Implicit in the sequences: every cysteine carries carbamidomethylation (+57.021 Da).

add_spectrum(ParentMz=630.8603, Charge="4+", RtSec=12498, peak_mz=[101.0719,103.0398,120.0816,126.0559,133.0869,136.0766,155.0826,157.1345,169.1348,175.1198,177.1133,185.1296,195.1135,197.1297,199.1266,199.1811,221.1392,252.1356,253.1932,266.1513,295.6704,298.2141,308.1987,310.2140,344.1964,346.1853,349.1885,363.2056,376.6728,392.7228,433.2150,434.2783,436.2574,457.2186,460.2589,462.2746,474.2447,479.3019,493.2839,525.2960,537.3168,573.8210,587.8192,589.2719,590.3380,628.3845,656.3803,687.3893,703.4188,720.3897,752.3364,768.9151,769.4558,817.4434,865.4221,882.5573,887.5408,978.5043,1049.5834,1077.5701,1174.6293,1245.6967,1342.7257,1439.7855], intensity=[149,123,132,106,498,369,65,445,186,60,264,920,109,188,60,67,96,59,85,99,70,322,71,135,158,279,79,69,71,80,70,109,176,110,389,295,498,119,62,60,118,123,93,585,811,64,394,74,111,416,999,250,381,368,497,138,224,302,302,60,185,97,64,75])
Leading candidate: ALLPGPPLQPPPPAPVLLYDQGGGR
Estimated confidence: high
Theoretical neutral mass: 2519.3900 Da
Cleavages seen: 15 of 24
Organism: Homo sapiens
Measured neutral mass: 2519.412 Da
Order not fixed by the main ion series: A1-L2, P4-Q9, P13-A14
Identified fragments: y_1 +R 175.1198; y_4 +GGG 346.1853; y_5 +Q 474.2447; y_6 +D 589.2719; y_7 +Y 752.3364; y_7^2+ 376.6728; y_8 +L 865.4221; y_8^2+ 433.2150; y_9 +L 978.5043; y_10 +V 1077.5701; y_11 +P 1174.6293; y_11^2+ 587.8192; y_13 +PA 1342.7257; y_14 +P 1439.7855; y_14^2+ 720.3897; y_15^2+ +P 768.9151; y_16^2+ +P 817.4434; b_2 +AL 185.1296; b_3 +L 298.2141; b_9 887.5408; y_5-NH3 457.2186; b_5-H2O 434.2783; b_7-H2O 628.3845; a_2 157.1345; internal-PG 155.0826; internal-PV-CO 169.1348; internal-PP 195.1135; internal-PV 197.1297; internal-PGP 252.1356; internal-PPA 266.1513; internal-PPL 308.1987; internal-PVL 310.2140; internal-PGPP 349.1885; internal-PPPA 363.2056; internal-PPLQ 436.2574; internal-PPPPA 460.2589; internal-PGPPL 462.2746; imm Q 101.0719; imm Y 136.0766

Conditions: Species: Homo sapiens. Digestion of the proteins employed trypsin. The technique used to fragment the peptides was HCD.